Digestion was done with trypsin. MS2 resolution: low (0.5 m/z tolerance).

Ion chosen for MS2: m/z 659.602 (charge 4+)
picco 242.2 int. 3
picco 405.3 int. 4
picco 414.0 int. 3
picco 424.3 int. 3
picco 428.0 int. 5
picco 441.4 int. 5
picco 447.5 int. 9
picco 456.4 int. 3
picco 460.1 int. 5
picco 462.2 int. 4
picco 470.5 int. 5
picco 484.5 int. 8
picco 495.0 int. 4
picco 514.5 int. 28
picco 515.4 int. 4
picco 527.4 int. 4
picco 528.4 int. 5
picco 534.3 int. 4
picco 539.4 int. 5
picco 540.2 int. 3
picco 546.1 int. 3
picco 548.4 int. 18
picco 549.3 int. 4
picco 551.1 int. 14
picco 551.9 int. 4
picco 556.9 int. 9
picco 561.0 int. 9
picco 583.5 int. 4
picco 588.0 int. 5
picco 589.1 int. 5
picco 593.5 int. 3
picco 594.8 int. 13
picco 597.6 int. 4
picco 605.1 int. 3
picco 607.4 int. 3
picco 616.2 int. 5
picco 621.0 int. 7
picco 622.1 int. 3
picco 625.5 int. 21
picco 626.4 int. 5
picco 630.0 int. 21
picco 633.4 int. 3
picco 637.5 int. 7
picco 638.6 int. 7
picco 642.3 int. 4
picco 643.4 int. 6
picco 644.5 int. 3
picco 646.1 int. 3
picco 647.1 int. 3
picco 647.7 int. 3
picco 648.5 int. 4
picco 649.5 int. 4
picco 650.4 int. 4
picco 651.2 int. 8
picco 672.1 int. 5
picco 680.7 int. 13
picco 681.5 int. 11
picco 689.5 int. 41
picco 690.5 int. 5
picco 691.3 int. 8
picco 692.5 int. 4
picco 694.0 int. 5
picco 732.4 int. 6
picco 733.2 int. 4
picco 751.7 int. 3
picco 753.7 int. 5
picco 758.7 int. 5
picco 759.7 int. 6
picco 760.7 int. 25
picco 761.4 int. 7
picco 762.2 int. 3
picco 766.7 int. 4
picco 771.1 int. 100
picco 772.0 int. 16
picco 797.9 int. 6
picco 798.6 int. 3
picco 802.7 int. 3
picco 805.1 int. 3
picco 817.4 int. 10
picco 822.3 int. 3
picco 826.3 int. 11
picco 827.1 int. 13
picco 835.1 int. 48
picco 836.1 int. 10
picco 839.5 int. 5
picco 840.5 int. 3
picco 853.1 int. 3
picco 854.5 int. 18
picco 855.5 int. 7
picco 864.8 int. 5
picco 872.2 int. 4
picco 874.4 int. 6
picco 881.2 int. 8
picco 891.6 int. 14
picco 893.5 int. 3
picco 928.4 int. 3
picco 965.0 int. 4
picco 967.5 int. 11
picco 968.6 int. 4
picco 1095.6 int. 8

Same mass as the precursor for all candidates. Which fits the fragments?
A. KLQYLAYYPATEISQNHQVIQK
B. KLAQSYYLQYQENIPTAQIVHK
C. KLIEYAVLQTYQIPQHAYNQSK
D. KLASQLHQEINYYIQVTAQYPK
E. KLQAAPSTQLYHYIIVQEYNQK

B, that is, KLAQSYYLQYQENIPTAQIVHK. Series b and y, matched ions: 5 for A, 30 for B, 13 for C, 7 for D and 15 for E.

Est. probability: 99%
Peak labels: 242.2: b2, 441.4: b4, 447.5: y8(2+), 514.5: y13(3+), 528.4: b5, 548.4: b9(2+), 556.9: y14(3+), 561.0: y10(2+), 594.8: y15(3+), 625.5: y11(2+), 630.0: b10(2+), 689.5: y12(2+), 691.3: b6, 692.5: b6 iso1, 771.1: y13(2+), 835.1: y14(2+), 854.5: b7, 855.5: b7 iso1, 891.6: y15(2+), 893.5: y8, 967.5: b8, 968.6: b8 iso1, 1095.6: b9